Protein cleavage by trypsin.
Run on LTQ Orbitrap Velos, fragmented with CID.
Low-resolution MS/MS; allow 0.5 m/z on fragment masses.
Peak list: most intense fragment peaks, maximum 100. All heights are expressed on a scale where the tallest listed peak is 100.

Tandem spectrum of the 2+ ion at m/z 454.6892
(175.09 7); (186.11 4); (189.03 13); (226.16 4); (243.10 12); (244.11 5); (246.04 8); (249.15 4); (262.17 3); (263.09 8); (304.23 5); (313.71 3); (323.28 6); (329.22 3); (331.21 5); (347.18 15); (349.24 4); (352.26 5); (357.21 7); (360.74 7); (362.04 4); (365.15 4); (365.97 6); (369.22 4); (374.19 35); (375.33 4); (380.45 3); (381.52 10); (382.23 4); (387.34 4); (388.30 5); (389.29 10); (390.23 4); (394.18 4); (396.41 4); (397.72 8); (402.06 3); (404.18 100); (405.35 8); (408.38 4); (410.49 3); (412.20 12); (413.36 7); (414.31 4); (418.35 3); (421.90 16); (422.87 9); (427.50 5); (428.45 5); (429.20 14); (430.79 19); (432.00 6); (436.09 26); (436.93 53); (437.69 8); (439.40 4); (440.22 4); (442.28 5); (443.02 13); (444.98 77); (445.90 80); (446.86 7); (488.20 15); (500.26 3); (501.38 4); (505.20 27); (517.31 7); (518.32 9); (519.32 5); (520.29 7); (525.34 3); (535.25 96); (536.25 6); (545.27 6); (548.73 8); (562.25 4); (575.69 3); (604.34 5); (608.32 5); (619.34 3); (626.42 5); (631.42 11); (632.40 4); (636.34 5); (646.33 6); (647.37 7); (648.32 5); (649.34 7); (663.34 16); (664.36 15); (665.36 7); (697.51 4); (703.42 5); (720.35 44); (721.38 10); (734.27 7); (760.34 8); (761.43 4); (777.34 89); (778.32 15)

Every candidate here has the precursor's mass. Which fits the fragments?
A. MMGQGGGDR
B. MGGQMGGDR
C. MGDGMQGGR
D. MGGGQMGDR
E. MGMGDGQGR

Pick B, MGGQMGGDR. The counts of b and y ions that match are 12 for A, 16 for B, 9 for C, 13 for D and 8 for E.

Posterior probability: 0.99
Fragment assignments:
ion	m/z
y4+	404.18
y5+	535.25
y8+	777.34
precursor-H2O++	445.90
y7+	720.35
b4+	374.19
b5+	505.20
y6+	663.34
y3+	347.18
b5-NH3+	488.20
y8+ isotope	778.32
b2+	189.03
y8++	389.29
y7+ isotope	721.38
y8-NH3+	760.34
y4+ isotope	405.35
b3+	246.04
b8+	734.27
y1+	175.09
y5+ isotope	536.25
b6+	562.25
y8-NH3+ isotope	761.43
b4+ isotope	375.33
y3-H2O+	329.22
b7+	619.34